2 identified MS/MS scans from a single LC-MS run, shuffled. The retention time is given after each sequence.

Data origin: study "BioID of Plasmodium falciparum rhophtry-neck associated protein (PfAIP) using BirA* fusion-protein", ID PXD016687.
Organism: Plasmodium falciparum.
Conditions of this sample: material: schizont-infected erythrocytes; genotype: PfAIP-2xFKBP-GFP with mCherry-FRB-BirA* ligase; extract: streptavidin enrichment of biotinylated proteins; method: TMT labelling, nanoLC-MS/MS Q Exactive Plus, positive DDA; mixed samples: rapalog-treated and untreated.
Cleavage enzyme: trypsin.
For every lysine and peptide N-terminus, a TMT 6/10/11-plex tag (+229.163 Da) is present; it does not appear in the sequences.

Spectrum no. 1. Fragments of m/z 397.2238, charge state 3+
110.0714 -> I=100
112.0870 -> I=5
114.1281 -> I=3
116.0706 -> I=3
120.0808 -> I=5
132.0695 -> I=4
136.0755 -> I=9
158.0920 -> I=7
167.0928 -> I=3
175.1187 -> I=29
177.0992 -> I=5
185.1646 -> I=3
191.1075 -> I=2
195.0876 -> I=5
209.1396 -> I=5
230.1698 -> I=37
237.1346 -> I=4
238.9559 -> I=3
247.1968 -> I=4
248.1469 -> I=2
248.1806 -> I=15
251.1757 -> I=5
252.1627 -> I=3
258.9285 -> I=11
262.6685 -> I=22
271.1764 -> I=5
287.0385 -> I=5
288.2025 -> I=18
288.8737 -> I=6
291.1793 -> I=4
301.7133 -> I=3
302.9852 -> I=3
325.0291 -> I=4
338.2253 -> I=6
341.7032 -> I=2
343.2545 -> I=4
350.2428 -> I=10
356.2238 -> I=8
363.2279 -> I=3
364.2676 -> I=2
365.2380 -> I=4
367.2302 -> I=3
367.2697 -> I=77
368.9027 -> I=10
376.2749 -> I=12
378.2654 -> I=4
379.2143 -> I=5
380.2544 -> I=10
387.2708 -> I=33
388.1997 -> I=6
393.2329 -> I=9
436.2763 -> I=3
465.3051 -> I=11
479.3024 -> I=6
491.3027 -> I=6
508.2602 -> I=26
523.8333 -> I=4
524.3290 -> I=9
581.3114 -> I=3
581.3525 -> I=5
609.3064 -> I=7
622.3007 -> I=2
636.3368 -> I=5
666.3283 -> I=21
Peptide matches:
1. YDTGHVLR 99%
Identified fragments: 110.07 = immonium H, 112.09 = immonium R-NH3, 136.08 = immonium Y, 158.09 = y1-NH3, 167.09 = internal GH-CO, 175.12 = y1, 195.09 = internal GH, 209.14 = internal HV-CO, 230.17 = intact tag, 237.13 = internal HV, 262.67 = y4 2+, 271.18 = y2-NH3, 288.20 = y2, 291.18 = y5 2+, 341.70 = y6 2+, 365.24 = a1, 387.27 = y3, 393.23 = b1, 508.26 = b2, 524.33 = y4, 581.31 = a3, 581.35 = y5, 609.31 = b3, 666.33 = b4
Recorded at 31.4 min

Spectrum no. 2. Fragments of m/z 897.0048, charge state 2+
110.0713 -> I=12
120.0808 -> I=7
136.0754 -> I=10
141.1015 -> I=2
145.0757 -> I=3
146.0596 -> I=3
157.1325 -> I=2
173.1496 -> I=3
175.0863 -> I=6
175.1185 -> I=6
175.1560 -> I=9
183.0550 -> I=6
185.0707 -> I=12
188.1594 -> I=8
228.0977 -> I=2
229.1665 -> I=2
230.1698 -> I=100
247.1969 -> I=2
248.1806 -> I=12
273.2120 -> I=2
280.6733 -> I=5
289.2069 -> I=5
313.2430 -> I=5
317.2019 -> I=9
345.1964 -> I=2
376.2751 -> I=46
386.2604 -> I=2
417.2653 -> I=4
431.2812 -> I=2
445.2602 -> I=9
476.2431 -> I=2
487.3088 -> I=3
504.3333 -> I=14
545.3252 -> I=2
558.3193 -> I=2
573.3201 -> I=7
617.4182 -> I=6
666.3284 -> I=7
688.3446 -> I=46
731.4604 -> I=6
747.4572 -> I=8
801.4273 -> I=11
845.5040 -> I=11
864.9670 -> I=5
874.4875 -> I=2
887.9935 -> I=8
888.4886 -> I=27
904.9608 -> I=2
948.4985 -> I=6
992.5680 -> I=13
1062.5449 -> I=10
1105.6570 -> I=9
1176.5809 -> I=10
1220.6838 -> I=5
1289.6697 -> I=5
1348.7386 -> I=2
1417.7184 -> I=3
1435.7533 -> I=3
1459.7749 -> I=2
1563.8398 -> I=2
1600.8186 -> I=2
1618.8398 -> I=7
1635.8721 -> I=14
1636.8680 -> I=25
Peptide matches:
1. SQQDIFNNLQK 99%
Identified fragments: 120.08 = immonium F, 230.17 = intact tag, 289.21 = a1, 317.20 = b1, 376.28 = y1, 417.27 = a2, 445.26 = b2, 487.31 = y2-NH3, 504.33 = y2, 545.33 = a3, 573.32 = b3, 617.42 = y3, 688.34 = b4, 731.46 = y4, 801.43 = b5, 845.50 = y5, 887.99 = p-H2O 2+, 888.49 = p-NH3 2+, 948.50 = b6, 992.57 = y6, 1062.54 = b7, 1105.66 = y7, 1176.58 = b8, 1220.68 = y8, 1289.67 = b9, 1348.74 = y9, 1417.72 = b10, 1459.77 = y10-NH3
Recorded at 73.8 min